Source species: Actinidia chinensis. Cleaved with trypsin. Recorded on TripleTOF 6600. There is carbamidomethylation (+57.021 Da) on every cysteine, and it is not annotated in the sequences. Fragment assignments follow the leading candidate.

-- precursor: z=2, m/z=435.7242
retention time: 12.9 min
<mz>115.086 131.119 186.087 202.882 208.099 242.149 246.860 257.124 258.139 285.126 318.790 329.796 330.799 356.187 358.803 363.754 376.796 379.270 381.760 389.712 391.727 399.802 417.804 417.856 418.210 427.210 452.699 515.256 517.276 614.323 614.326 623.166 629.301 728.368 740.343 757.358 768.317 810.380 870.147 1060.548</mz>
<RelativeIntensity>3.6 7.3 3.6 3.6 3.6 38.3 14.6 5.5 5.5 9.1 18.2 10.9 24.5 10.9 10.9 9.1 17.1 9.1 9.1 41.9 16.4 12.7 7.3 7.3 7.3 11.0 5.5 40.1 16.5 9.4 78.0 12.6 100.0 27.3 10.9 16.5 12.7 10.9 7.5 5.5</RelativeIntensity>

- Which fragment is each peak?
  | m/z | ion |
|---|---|
| 418.210 | y3 +ENR |
| 515.256 | y4 +P |
| 629.301 | y5 +N |
| 757.358 | y6 +Q |
| 242.149 | b2 +IQ |
| 356.187 | b3 +N |
| 740.343 | y6-NH3 |
| 427.210 | precursor-NH3^2 |

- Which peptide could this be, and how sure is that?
  IQNPENR - fairly confident, 95%
Likely co-fragmented peptide: AANPAEAAR, 2+, precursor 435.72. Ions: b3 257.124, y5 517.276, y6 614.323, y7 728.368